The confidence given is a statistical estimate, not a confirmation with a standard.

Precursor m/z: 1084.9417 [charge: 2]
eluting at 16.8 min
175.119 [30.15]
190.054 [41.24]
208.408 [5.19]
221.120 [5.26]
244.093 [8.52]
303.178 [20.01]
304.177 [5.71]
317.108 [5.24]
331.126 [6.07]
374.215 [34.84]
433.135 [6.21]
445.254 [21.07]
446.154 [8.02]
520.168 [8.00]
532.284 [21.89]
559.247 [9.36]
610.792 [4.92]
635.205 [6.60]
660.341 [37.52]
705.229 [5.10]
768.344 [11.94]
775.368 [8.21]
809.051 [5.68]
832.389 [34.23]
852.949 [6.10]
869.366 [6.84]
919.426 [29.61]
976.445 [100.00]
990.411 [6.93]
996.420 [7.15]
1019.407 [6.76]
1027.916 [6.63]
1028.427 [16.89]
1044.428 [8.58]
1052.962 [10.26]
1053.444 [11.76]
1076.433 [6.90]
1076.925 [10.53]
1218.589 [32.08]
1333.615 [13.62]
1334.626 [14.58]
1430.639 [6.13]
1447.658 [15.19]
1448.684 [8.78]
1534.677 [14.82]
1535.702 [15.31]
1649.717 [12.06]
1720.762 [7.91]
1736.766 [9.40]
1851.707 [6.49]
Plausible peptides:
1. (ac)-M(ox)ENSDSNDK(gg)GSGDQSAAQR | firm
Modified residues: acetylation on the N-terminus, oxidation on M1 and a diglycine remnant of ubiquitin on K9
Bonds covered: 17 of 18
Taxon: Homo sapiens
Neutral mass: 2167.869 Da
Stretches of unproven order: E2-N3
Fragment matches: 175.119 is y1, 190.054 is b1, 244.093 is internal EN, 303.178 is y2, 317.108 is internal NSD, 331.126 is internal ENS, 374.215 is y3, 433.135 is b3, 445.254 is y4, 446.154 is internal ENSD, 520.168 is b4, 532.284 is y5, 559.247 is internal SNDK(gg), 635.205 is b5, 660.341 is y6, 775.368 is y7, 832.389 is y8, 919.426 is y9, 976.445 is y10, 990.411 is y18^2, 1076.433 is prec-NH3^2, 1076.925 is prec-NH3^2 isotope, 1218.589 is y11, 1333.615 is y12, 1334.626 is y12 isotope, 1430.639 is y13-NH3, 1447.658 is y13, 1534.677 is y14, 1649.717 is y15, 1736.766 is y16

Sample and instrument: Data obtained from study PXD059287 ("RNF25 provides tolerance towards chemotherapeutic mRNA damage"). Taxonomy: Homo sapiens. Sample details: strain: HAP1; material: cells; dose: 5 µM; time: 4 hours; extract: diGly (ubiquitin remnant) peptide enrichment. Digestion was done with trypsin. How were the spectra acquired? On Q Exactive Plus, using HCD.